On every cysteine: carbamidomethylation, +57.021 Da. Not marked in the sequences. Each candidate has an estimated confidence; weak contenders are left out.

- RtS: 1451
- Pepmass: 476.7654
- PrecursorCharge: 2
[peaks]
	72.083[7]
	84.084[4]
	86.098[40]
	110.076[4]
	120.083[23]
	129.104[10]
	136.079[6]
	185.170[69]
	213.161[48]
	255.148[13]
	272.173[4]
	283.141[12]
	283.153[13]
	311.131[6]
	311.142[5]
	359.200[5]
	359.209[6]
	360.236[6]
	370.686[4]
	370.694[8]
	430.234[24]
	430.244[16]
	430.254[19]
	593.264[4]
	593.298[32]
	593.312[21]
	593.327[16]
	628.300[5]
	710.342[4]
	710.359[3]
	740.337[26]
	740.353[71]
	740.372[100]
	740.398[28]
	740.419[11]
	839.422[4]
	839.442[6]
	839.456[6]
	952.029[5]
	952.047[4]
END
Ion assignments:
272.173 y2 +PR
359.200 y3 +S
430.244 y4 +A
593.298 y5 +Y
740.372 y6 +F
370.686 y6^2
839.442 y7 +V
213.161 b2 +LV
255.148 y2-17
72.083 imm. V
86.098 imm. L/I
120.083 imm. F
Leading candidate: LVFYASPR
ID confidence: 0.99
PTMs: none; Formula: C46H69N11O11; Theoretical neutral mass: 951.5178 Da; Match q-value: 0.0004; Measured neutral mass: 951.516 Da

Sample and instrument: Material from Streptomyces globisporus was analysed. Mycelium sonicated in ammonium bicarbonate, TCA/acetone precipitation, DTT reduction, iodoacetamide alkylation, trypsin/LysC digestion; microflow C18 LC (90 min gradient) on a TripleTOF 5600, positive ESI, data-dependent acquisition. Conditions of this sample: material: mycelium; setting: rhizosphere isolate of wild medicinal plants; medium: ISP-4 broth; time: 3 days growth; extract: intracellular proteins, tryptic digest. The protein sample was treated with trypsin for digestion. The mass spectrometer was TripleTOF 5600.